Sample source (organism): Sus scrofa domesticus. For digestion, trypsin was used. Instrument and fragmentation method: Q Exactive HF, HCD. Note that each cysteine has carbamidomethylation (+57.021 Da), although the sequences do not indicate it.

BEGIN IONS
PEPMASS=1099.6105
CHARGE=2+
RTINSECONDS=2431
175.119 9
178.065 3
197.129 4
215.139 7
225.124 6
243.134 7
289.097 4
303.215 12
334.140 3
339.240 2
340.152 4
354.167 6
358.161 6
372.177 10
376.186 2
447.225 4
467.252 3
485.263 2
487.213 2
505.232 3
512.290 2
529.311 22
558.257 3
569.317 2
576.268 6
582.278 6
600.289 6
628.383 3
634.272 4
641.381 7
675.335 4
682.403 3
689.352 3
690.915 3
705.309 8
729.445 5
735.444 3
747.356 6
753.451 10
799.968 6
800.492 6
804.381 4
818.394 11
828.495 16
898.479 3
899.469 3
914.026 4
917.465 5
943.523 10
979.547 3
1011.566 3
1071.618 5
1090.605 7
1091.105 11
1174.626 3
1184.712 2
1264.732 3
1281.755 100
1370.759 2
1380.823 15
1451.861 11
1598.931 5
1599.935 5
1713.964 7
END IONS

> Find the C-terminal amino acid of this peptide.
Arginine (R).

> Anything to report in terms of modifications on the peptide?
No modifications to list.

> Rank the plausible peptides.
  EIELDFAVPLKDVTVPEKR - 0.99

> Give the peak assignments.
y1+ = 175.12, internal VP = 197.13, a2+ = 215.14, b2-H2O+ = 225.12, b2+ = 243.13, y2+ = 303.22, internal DFA = 334.14, internal PLK = 339.24, internal ELD-H2O = 340.15, b3-H2O+ = 354.17, internal ELD = 358.16, b3+ = 372.18, internal LDF = 376.19, internal LDFA = 447.23, b4-H2O+ = 467.25, b4+ = 485.26, internal ELDF = 505.23, y4+ = 529.31, b5-H2O+ = 582.28, b5+ = 600.29, y5+ = 628.38, y11++ = 641.38, y12-NH3++ = 682.40, y12++ = 690.92, b6+ = 747.36, y14++ = 799.97, b7+ = 818.39, y7+ = 828.50, y16++ = 914.03, b8+ = 917.47, y8+ = 943.52, y9+ = 1071.62, parent-H2O++ = 1090.61, parent-NH3++ = 1091.11, y10+ = 1184.71, y11-NH3+ = 1264.73, y11+ = 1281.76, y12+ = 1380.82, y13+ = 1451.86, y14+ = 1598.93, y14+ 13C = 1599.94, y15+ = 1713.96

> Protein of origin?
Titin (A0A480SN35), residues 6258 to 6276; number of other genes with the same peptide: 18.